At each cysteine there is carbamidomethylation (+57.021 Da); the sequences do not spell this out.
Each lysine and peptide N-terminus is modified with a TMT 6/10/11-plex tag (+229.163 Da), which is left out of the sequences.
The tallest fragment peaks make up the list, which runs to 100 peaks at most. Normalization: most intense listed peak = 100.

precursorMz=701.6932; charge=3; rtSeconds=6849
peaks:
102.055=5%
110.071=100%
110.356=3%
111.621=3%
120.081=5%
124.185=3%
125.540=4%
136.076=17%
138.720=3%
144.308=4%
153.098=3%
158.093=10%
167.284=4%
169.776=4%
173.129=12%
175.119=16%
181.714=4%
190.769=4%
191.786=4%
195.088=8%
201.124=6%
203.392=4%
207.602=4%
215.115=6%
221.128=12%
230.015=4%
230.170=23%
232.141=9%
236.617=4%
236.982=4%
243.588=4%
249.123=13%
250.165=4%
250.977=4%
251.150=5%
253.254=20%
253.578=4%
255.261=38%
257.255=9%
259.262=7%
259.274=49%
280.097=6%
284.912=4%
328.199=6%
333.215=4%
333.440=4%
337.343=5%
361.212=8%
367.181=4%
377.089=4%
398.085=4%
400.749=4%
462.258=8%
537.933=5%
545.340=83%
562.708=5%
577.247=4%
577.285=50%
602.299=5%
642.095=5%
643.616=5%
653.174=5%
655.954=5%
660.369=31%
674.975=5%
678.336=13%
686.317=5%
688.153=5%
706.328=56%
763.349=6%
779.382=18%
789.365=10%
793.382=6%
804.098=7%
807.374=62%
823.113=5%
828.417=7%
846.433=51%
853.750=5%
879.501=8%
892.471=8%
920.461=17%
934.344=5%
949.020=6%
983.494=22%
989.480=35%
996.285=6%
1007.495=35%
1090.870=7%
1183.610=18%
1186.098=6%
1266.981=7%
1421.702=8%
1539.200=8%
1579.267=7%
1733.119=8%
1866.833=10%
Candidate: MTDETISLHGEN(+0.98)SLIGR
Confidence in the match: confident
Modifications: deamidation on N12 | Chemical formula: C85[13C]4H148N23[15N]O32S | Intensity explained: 62% | Bonds covered: 13 of 16 | Measured neutral mass: 2102.058 Da
Identified fragments:
y1+: 175.12
y2+: 232.14
y5+: 545.34
y6+: 660.37
y8+: 846.43
y9+: 983.49
y11+: 1183.61
b1+: 361.21
b2+: 462.26
b3+: 577.29
b4+: 706.33
b5+: 807.37
b6+: 920.46
b7+: 1007.50
y1-NH3+: 158.09
y2-NH3+: 215.12
y3-NH3+: 328.20
y8-H2O+: 828.42
b5-H2O+: 789.37
b7-H2O+: 989.48
a1+: 333.22
a4+: 678.34
a5+: 779.38
a6+: 892.47
int(IS-CO): 173.13
int(HG): 195.09
int(IS): 201.12
int(LH): 251.15
imm. E: 102.06
imm. H: 110.07
intact tag: 230.17

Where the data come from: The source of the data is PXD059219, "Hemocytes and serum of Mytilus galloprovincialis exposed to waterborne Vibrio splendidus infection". The sample material stems from Mytilus galloprovincialis. Hemolymph pools centrifuged into hemocytes and serum; urea/thiourea/CHAPS lysis, acetone precipitation, TCEP/IAA, trypsin digestion; TMT-10plex labelling (5 control, 5 infected), high-pH reversed-phase fractionation into 8 fractions; nanoLC-MS/MS on LTQ-Orbitrap Elite. Enzyme: trypsin. Acquisition instrument: LTQ Orbitrap Elite.